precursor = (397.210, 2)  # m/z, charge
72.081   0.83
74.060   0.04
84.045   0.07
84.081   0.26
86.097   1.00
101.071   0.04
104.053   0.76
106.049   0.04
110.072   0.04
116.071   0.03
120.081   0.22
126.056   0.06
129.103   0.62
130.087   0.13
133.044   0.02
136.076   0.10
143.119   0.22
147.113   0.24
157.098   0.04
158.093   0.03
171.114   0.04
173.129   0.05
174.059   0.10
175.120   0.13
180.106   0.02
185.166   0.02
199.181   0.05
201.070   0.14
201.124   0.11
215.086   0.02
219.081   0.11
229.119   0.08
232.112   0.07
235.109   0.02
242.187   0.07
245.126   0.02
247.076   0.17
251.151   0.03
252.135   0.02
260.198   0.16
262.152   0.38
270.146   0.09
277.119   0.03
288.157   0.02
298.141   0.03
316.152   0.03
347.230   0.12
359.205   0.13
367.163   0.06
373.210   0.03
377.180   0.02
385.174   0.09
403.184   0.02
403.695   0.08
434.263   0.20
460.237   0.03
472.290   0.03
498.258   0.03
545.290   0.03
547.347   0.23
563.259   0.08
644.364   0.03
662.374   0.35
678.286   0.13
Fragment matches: 86.097 = immonium L/I, 104.053 = immonium M, 129.103 = y1-H2O, 662.374 = y6, 84.081 = immonium K-NH3, 147.113 = y1, 547.347 = y5, 434.263 = y4, 247.076 = b2, 260.198 = y2, 130.087 = y1-NH3, 347.230 = y3, 201.124 = internal LS, 219.081 = a2, 270.146 = internal LSS-H2O, 229.119 = internal DL, 242.187 = y2-H2O, 173.129 = internal LS-CO, 316.152 = internal DLS, 644.364 = y6-H2O, 298.141 = internal DLS-H2O, 403.184 = internal DLSS, 288.157 = internal LSS
Matches:
  MDLSSLK, probability 99%
Mods: none | Elemental formula: C33H60N8O12S | Share of listed intensity explained: 57% | Backbone bonds with an ion: 6 of 6 | Order not shown by the fragments: none

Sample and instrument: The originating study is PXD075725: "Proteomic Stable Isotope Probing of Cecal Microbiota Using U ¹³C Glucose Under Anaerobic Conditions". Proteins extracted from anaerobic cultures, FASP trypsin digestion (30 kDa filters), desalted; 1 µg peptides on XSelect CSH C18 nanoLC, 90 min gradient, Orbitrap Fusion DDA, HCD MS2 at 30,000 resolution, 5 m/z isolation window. Digestion protease: trypsin. Acquired on Orbitrap Fusion Lumos with HCD.